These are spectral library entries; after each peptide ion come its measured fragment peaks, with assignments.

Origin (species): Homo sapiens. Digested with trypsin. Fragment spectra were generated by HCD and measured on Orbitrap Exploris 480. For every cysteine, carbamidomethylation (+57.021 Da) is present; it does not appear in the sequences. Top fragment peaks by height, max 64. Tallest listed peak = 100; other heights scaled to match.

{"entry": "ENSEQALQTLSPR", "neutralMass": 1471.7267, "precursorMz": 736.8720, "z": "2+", "mz": [175.119,181.061,189.087,199.072,200.103,201.124,202.082,208.072,209.056,216.098,217.082,226.083,227.066,234.145,240.098,243.134,244.093,255.146,258.109,268.093,272.172,285.120,295.104,296.088,313.115,314.098,327.130,331.125,342.177,344.197,345.141,359.204,397.135,416.179,424.147,425.127,442.157,459.184,472.288,498.287,535.176,552.207,553.189,570.217,573.336,624.223,641.253,642.248,659.263,683.384,684.371,701.395,718.410,814.479,868.491,885.516,932.385,995.566,996.550,1013.575,1045.467,1142.618,1229.650,1354.668], "intensity": [17,6,6,21,4,4,4,4,5,8,14,22,4,4,7,4,16,8,6,7,36,6,12,5,22,4,6,9,5,4,8,51,5,5,16,6,14,5,16,4,4,5,6,10,54,5,20,7,5,7,8,80,6,86,5,100,21,5,19,70,4,26,35,4], "assignment": ["y1","","int SE-28","int SE-18","int QA","int LS","int NS","","","a2","int SE","b2-18","b2-17","","int EQ-18","","b2","y2-17","int EQ","","y2","","","","b3-18","b3-17","int SEQ-18","b3","y3-17","","int SEQ","y3","","int SEQA","","","b4-18","int NSEQ","y4","y9-18(2+)","","","","b5-18","y5","","b6-18","","b6","y6-18","y6-17","y6","","y7","y8-17","y8","","y9-18","y9-17","y9","","y10","y11",""]}
Match probability: 99%